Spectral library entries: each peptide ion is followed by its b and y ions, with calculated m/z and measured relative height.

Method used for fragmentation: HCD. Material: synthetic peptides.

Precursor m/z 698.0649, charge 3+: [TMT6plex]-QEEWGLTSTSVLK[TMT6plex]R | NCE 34
859.4147; 100 b(5)
175.1190; 97 y(1)
616.3140; 89 b(3)
738.9404; 72 y(11)++
358.2288; 70 b(1)
487.2714; 66 b(2)
867.9830; 54 y(13)++
959.5380; 46 b(13)++
645.9008; 42 y(10)++
803.4617; 38 y(12)++
972.4988; 38 b(6)
802.3933; 37 b(4)
560.8480; 35 y(8)++
510.3242; 26 y(7)++
1120.6887; 23 y(8)
1019.6411; 22 y(7)
831.5613; 19 y(5)
466.8082; 14 y(6)++
416.2843; 12 y(5)++
645.4609; 11 y(3)
744.5293; 11 y(4)
1073.5465; 11 b(7)
532.3768; 10 y(2)
617.3900; 10 y(9)++
323.2341; 6 y(3)++
372.7683; 6 y(4)++
266.6920; 5 y(2)++
1233.7728; 5 y(9)
1160.5785; 4 b(8)

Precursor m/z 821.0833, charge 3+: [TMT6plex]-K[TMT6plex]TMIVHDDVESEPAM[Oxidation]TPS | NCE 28
921.9872; 100 b(12)++
203.1026; 78 y(2)
813.9499; 38 b(10)++
1006.0322; 29 b(14)++
304.1503; 22 y(3)
699.8944; 21 b(8)++
749.4286; 20 b(9)++
1079.5498; 19 b(15)++
619.2756; 17 y(6)
1130.0737; 14 b(16)++
857.4659; 13 b(11)++
642.3809; 11 b(7)++
970.5136; 7 b(13)++
584.8675; 6 b(6)++
932.6003; 4 b(4)
1031.6687; 4 b(5)
516.3380; 3 b(5)++
451.1857; 2 y(4)
587.4281; 2 b(1)
466.8038; 1 b(4)++
1283.7546; 1 b(7)
1842.9672; 1 b(12)

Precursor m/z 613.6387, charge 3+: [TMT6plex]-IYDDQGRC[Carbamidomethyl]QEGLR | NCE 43
175.1190; 100 y(1)
552.2723; 69 y(9)++
345.2245; 62 y(3)
343.2543; 55 b(1)
621.3445; 49 b(3)
736.3715; 48 b(4)
762.3563; 26 y(6)
506.3176; 24 b(2)
609.7858; 17 y(10)++
474.2671; 16 y(4)
602.3256; 12 y(5)
539.2800; 8 b(7)++
748.8310; 7 y(12)++
776.3566; 7 b(11)++
288.2030; 6 y(2)
747.8459; 6 b(10)++
488.2431; 5 y(8)++
864.4301; 4 b(5)
921.4515; 4 b(6)
619.2953; 3 b(8)++
683.3246; 3 b(9)++
459.7323; 2 y(7)++
667.2993; 2 y(11)++

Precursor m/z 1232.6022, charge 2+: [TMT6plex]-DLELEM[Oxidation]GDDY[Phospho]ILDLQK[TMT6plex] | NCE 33
617.4184; 100 y(3)
587.3238; 72 b(3)
376.2757; 66 y(1)
829.4504; 65 b(5)
345.1971; 48 b(1)
504.3343; 43 y(2)
700.4079; 40 b(4)
732.4453; 34 y(4)
458.2812; 28 b(2)
845.5294; 26 y(5)
1316.6700; 25 y(8)
1488.7185; 20 y(10)
1148.5343; 16 b(8)
976.4858; 14 b(6)
1263.5612; 12 b(9)
958.6135; 10 y(6)
1877.8805; 7 y(13)
1847.7859; 6 b(13)
1033.5073; 5 b(7)

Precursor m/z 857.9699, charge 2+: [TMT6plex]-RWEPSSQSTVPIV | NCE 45
550.7880; 100 b(7)++
701.3932; 72 b(3)
386.2713; 71 b(1)
231.1703; 55 y(2)
594.3040; 38 b(8)++
486.7587; 34 b(6)++
328.2231; 31 y(3)
972.5101; 26 b(6)
644.8278; 12 b(9)++
885.4780; 11 b(5)
1187.6007; 11 b(8)
1100.5686; 9 b(7)
1288.6483; 8 b(9)
1143.5892; 5 y(11)
118.0863; 2 y(1)

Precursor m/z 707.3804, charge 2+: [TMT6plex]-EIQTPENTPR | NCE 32
701.4031; 100 b(4)
359.2128; 71 b(1)
713.3577; 61 y(6)
1055.5480; 61 y(9)
600.3555; 52 b(3)
927.4985; 48 b(6)
942.4639; 47 y(8)
487.2623; 42 y(4)
472.2969; 38 b(2)
814.4053; 28 y(7)
272.1717; 27 y(2)
1142.5891; 26 b(8)
1041.5414; 24 b(7)
175.1190; 12 y(1)
373.2194; 6 y(3)
616.3049; 2 y(5)

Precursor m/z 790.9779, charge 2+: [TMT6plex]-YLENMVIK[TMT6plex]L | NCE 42
393.2336; 100 b(1)
749.4031; 75 b(4)
880.4436; 72 b(5)
489.3598; 68 y(2)
979.5120; 54 b(6)
506.3176; 50 b(2)
635.3602; 50 b(3)
602.4438; 47 y(3)
701.5123; 23 y(4)
1092.5961; 18 b(7)
832.5527; 16 y(5)
946.5957; 11 y(6)
1188.7223; 11 y(8)
725.4306; 10 b(8)++
1075.6383; 10 y(7)

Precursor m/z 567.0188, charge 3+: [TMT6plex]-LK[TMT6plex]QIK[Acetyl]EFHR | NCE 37
175.1190; 100 y(1)
620.9051; 82 b(6)++
694.4393; 36 b(7)++
678.9011; 33 y(8)++
556.3838; 30 b(5)++
414.7890; 27 b(3)++
762.9688; 27 b(8)++
459.2463; 24 y(3)
758.3944; 21 y(5)
350.7597; 15 b(2)++
343.2543; 14 b(1)
471.3311; 14 b(4)++
588.2889; 10 y(4)
312.1779; 9 y(2)
871.4785; 9 y(6)
999.5370; 9 y(7)
1240.8030; 4 b(6)
700.5121; 3 b(2)
828.5707; 3 b(3)

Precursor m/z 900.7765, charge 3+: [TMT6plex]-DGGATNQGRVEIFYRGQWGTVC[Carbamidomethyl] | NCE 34
179.0485; 100 y(1)
345.1971; 84 b(1)
1178.5662; 48 y(21)++
657.8336; 39 b(11)++
869.4415; 35 b(14)++
1273.5782; 34 y(10)
787.9099; 32 b(13)++
530.2772; 24 b(4)
543.7781; 23 b(9)++
745.3678; 23 b(6)
631.3249; 22 b(5)
278.1169; 21 y(2)
714.3757; 16 b(12)++
914.4516; 12 y(15)++
947.4921; 12 b(15)++
1386.6624; 12 y(11)
873.4264; 11 b(7)
1515.7050; 11 y(12)
1614.7733; 9 y(13)
593.3123; 8 b(10)++
978.4809; 7 y(16)++
402.2186; 5 b(2)
459.2401; 5 b(3)

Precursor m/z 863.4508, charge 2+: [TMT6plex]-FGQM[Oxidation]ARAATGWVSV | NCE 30
711.8611; 100 b(11)++
761.3953; 99 b(12)++
804.9113; 51 b(13)++
377.2386; 43 b(1)
205.1183; 33 y(2)
562.3187; 14 b(3)
434.2601; 13 b(2)
618.8215; 13 b(10)++
1017.5476; 11 y(10)
304.1867; 9 y(3)
590.3107; 9 b(9)++
790.4094; 9 y(8)
1349.6631; 9 y(13)
490.2660; 8 y(4)
539.7869; 8 b(8)++
946.5105; 8 y(9)
648.3351; 4 y(6)
780.3912; 4 b(5)
1236.6356; 4 b(10)
118.0863; 3 y(1)

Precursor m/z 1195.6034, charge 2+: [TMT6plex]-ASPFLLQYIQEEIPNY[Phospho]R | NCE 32
629.2443; 100 y(4)
388.2393; 61 b(2)
301.2073; 42 b(1)
745.4446; 36 b(5)
986.5872; 34 b(7)
742.3284; 33 y(5)
858.5287; 32 b(6)
632.3605; 27 b(4)
1648.8784; 26 b(12)
1761.9624; 24 b(13)
1149.6505; 22 b(8)
1262.7346; 18 b(9)
1645.7622; 17 y(12)
1241.5562; 16 y(9)
175.1190; 14 y(1)
1404.6195; 14 y(10)
1000.4136; 11 y(7)
1390.7932; 9 b(10)
871.3710; 7 y(6)
1758.8462; 7 y(13)
1519.8358; 6 b(11)
532.1915; 5 y(3)

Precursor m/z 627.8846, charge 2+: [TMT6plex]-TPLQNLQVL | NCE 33
783.4562; 100 b(5)
669.4133; 56 b(4)
541.3547; 52 b(3)
896.5403; 41 b(6)
1024.5989; 36 b(7)
231.1703; 24 y(2)
331.2179; 15 b(1)
132.1019; 8 y(1)
359.2289; 3 y(3)
428.2707; 2 b(2)
1123.6672; 1 b(8)

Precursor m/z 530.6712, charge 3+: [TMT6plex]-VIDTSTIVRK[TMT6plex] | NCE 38
517.3320; 100 y(7)++
557.3496; 55 b(3)
631.3875; 36 y(9)++
376.2757; 35 y(1)
329.2386; 22 b(1)
846.4770; 17 b(6)
574.8455; 11 y(8)++
658.3973; 11 b(4)
745.4293; 11 b(5)
442.3227; 10 b(2)
607.8690; 8 b(9)++
959.5611; 5 b(7)
372.7683; 3 y(4)++
423.2921; 3 y(5)++
466.8082; 3 y(6)++
1148.6836; 3 y(8)
1261.7677; 3 y(9)
316.2263; 2 y(3)++
532.3768; 2 y(2)
932.6090; 2 y(6)
1033.6567; 2 y(7)
266.6920; 1 y(2)++

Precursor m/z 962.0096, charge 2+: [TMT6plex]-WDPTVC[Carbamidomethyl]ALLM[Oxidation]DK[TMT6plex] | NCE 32
531.2765; 100 b(2)
376.2757; 38 y(1)
1392.7428; 20 y(10)
416.2495; 15 b(1)
1172.5972; 9 b(8)
828.4453; 8 b(5)
491.3027; 7 y(2)
1059.5131; 7 b(7)
1285.6812; 7 b(9)
729.3769; 5 b(4)
1095.5740; 5 y(7)
638.3381; 4 y(3)
751.4221; 4 y(4)
988.4760; 4 b(6)
1547.7435; 4 b(11)
864.5062; 3 y(5)
935.5433; 3 y(6)
1507.7698; 3 y(11)
1194.6423; 2 y(8)
628.3292; 1 b(3)